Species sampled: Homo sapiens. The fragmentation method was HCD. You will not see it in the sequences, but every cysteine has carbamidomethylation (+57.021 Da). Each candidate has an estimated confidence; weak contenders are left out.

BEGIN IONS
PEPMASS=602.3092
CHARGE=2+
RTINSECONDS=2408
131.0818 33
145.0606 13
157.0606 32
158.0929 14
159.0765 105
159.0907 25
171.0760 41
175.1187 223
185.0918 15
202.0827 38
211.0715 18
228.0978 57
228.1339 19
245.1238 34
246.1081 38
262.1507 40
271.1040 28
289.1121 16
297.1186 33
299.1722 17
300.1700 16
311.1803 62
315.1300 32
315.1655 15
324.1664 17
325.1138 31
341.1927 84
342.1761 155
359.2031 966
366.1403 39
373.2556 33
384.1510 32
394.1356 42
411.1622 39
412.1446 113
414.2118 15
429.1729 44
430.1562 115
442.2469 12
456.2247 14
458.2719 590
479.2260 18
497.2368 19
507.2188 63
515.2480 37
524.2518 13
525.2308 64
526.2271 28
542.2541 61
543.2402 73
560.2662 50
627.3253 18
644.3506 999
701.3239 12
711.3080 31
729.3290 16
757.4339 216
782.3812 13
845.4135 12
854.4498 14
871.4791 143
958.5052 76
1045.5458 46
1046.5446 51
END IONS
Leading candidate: TGSSNLWVPSR
P(correct): 99%
PTMs: none | Calculated mass: 1202.6044 Da | Error: -0.4 ppm | Matched intensity: 83% | Precursor neutral mass: 1202.604 Da | Order not shown by the fragments: T1-G2
Ion assignments: 131.08 a2 | 145.06 int. GS | 158.09 y1-NH3 | 159.08 b2 | 159.09 imm(W) | 175.12 y1 | 185.09 int. PS | 202.08 int. SN | 228.10 b3-H2O | 228.13 int. NL | 245.12 y2-NH3 | 246.11 b3 | 262.15 y2 | 271.10 int. SSN-H2O | 289.11 int. SSN | 300.17 int. LW | 315.13 b4-H2O | 315.17 int. SNL | 341.19 y3-H2O | 342.18 y3-NH3 | 359.20 y3 | 414.21 int. NLW | 429.17 b5-H2O | 430.16 b5-NH3 | 458.27 y4 | 542.25 b6-H2O | 543.24 b6-NH3 | 560.27 b6 | 627.33 y5-NH3 | 644.35 y5 | 757.43 y6 | 845.41 b8 | 854.45 y7-NH3 | 871.48 y7 | 958.51 y8 | 1045.55 y9 | 1046.54 y9 isotope